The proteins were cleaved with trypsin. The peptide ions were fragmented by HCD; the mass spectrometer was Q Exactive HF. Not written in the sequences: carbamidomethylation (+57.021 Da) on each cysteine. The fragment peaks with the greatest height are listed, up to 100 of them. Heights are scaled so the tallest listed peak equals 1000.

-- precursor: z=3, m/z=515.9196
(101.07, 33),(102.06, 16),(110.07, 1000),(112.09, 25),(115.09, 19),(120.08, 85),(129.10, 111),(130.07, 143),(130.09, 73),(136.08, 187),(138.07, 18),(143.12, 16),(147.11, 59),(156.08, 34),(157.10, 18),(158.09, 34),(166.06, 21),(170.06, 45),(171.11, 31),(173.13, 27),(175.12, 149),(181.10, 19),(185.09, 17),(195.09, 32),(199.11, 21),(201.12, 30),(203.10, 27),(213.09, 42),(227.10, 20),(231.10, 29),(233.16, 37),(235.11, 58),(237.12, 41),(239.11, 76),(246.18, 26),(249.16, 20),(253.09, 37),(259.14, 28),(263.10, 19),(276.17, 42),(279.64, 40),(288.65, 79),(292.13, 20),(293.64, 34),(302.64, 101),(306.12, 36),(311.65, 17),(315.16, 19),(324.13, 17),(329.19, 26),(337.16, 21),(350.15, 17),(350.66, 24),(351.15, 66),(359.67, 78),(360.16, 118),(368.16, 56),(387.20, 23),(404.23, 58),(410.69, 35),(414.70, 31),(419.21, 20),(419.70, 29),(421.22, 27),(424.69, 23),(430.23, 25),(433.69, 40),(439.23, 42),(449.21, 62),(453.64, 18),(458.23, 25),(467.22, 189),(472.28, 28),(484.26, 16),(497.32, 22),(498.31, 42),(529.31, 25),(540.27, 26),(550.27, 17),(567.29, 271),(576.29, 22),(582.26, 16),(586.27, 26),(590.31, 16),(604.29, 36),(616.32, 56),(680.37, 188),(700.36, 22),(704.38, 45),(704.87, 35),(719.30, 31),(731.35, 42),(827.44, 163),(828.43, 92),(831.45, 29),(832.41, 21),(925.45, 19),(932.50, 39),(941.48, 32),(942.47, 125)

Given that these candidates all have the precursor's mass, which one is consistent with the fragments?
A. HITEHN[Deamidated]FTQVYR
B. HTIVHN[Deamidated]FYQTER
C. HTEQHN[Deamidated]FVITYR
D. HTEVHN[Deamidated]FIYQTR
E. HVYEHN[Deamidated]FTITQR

Option D, HTEVHN[Deamidated]FIYQTR.

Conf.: almost certain, 98%
Peak labels: immonium H = 110.07, y4 = 567.29, b4 = 467.22, y5 = 680.37, immonium Y = 136.08, y6 = 827.44, y1 = 175.12, y7 = 942.47, b6++ = 360.16, b5++ = 302.64, immonium F = 120.08, b2 = 239.11, b6-H2O++ = 351.15, b4-H2O = 449.21, N[Deamidated]F-CO internal = 235.11, y3 = 404.23, b3 = 368.16, a4 = 439.23, y2 = 276.17, TE-H2O internal = 213.09, b7++ = 433.69, HN[Deamidated] internal = 253.09, b5 = 604.29, b5-H2O++ = 293.64, y1-NH3 = 158.09, immonium Q = 101.07, b6 = 719.30, TE internal = 231.10, y2-NH3 = 259.14, TE-CO internal = 203.10, b5-H2O = 586.27, y8++ = 540.27, immonium R-NH3 = 112.09, b7-H2O++ = 424.69, y3-NH3 = 387.20, a5 = 576.29, YQ internal = 292.13, N[Deamidated]F internal = 263.10, y7-NH3 = 925.45, b3-H2O = 350.15, y4-NH3 = 550.27, immonium E = 102.06